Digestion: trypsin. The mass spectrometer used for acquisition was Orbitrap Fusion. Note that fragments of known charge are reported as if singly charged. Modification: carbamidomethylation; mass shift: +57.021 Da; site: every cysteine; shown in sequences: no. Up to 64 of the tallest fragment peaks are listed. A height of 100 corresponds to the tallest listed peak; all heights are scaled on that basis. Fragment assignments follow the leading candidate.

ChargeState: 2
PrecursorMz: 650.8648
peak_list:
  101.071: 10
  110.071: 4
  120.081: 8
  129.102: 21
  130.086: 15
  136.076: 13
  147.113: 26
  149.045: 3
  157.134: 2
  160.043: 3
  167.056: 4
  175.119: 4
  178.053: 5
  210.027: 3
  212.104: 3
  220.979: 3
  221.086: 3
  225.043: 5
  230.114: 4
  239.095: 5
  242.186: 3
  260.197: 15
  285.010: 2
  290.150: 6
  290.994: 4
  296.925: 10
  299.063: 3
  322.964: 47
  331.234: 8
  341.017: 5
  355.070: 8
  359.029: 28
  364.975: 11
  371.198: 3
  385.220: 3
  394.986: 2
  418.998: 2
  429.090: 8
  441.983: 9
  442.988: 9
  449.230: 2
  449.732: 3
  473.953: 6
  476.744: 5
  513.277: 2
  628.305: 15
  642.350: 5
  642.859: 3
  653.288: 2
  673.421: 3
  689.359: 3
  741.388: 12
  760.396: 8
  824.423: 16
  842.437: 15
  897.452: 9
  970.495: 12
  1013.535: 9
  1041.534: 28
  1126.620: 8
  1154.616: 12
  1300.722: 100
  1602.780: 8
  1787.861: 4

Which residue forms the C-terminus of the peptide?
Lysine, K.

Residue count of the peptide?
It has 11 residues.

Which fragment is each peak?
- 1300.72: parent+
- 1041.53: b9+
- 147.11: y1+
- 129.10: y1-H2O+
- 824.42: b7-H2O+
- 260.20: y2+
- 842.44: b7+
- 628.31: b5+
- 130.09: y1-NH3+
- 741.39: b6+
- 970.50: b8+
- 1154.62: b10+
- 101.07: imm(Q)
- 1013.54: a9+
- 331.23: y3+
- 1126.62: y10-H2O+
- 642.35: parent-NH3++
- 476.74: b8-H2O++
- 242.19: y2-H2O+
- 371.20: b6++
- 673.42: y6+
- 385.22: b3+
- 513.28: b4+

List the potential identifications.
{"RVEQDLTQALK": "high, 99%"}